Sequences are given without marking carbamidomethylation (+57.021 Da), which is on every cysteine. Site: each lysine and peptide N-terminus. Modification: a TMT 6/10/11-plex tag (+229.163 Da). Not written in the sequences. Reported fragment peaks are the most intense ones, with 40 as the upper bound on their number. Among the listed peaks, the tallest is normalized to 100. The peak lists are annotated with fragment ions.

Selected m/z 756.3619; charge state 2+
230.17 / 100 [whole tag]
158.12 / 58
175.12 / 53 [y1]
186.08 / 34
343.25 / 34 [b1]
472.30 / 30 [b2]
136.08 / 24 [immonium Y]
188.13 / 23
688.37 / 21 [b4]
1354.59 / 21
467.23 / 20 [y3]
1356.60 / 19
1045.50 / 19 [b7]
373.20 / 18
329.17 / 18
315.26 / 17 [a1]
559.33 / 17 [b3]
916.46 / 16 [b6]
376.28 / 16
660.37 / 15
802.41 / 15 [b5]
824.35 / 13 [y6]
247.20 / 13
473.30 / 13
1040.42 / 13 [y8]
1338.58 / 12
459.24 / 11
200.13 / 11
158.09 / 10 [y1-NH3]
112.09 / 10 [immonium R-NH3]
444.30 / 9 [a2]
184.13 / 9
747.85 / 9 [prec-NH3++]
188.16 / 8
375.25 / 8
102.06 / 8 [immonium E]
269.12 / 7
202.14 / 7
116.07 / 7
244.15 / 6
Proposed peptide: LESENNEYER 0.99
Modifications: only the fixed ones
Elemental formula: C60[13C]4H99N16[15N]O25
Bonds covered: 8 of 9
Protein: Pre-mRNA-processing factor 6 (Prpf6, Q91YR7)
Protein positions: 651-660
Organism: Mus musculus
Stretches of unproven order: Y8-E9

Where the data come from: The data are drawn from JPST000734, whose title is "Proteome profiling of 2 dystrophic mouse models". Sample origin: Mus musculus. Protease for the digest: trypsin. The spectra come from Q Exactive, and fragmentation was by HCD.